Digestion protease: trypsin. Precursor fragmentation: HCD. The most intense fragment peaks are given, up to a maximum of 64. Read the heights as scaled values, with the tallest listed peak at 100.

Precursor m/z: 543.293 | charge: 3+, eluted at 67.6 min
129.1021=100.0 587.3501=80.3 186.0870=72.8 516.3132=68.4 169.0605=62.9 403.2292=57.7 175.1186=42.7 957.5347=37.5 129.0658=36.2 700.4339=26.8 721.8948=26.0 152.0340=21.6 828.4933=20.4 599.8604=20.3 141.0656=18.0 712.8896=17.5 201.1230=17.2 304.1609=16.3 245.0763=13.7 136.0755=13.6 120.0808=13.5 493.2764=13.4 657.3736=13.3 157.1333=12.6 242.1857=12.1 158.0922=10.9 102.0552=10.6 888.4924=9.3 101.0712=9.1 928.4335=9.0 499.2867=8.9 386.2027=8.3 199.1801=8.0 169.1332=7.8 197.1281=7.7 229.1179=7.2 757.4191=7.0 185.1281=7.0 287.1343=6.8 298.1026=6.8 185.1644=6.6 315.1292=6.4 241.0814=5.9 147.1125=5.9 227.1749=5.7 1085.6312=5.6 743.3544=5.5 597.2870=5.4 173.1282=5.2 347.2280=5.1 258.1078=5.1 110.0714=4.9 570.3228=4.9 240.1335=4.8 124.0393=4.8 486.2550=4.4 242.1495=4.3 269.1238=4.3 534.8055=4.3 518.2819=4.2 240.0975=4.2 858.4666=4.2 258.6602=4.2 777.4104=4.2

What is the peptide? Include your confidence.
GQEDLKEQLAIVER
How sure: high

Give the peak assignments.
587.3501 y5 | 186.0870 b2 | 516.3132 y4 | 169.0605 b2-NH3 | 403.2292 y3 | 175.1186 y1 | 957.5347 y8 | 700.4339 y6 | 721.8948 y12++ | 828.4933 y7 | 599.8604 y10++ | 712.8896 y12-H2O++ | 201.1230 internal DL-CO | 304.1609 y2 | 245.0763 internal ED | 657.3736 y11++ | 157.1333 internal LA-CO | 242.1857 internal LK | 158.0922 a2 | 102.0552 E immonium | 101.0712 Q immonium | 928.4335 b8 | 499.2867 y4-NH3 | 386.2027 y3-NH3 | 229.1179 internal DL | 185.1281 internal LA | 287.1343 a3 | 298.1026 b3-NH3 | 315.1292 b3 | 1085.6312 y9 | 258.1078 internal QE | 570.3228 y5-NH3 | 486.2550 internal EDLK | 242.1495 internal QL | 534.8055 y9-NH3++ | 240.0975 internal QE-H2O | 258.6602 y4++ | 777.4104 y13-NH3++

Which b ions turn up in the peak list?
b2, b3 and b8.

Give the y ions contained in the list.
y1, y2, y3, y4, y5, y6, y7, y8, y9, y10, y11 and y12.

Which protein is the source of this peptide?
Myosin-3 (MYH3, P11055), residues 1664 to 1677; the same sequence is also encoded elsewhere (other genes: 1).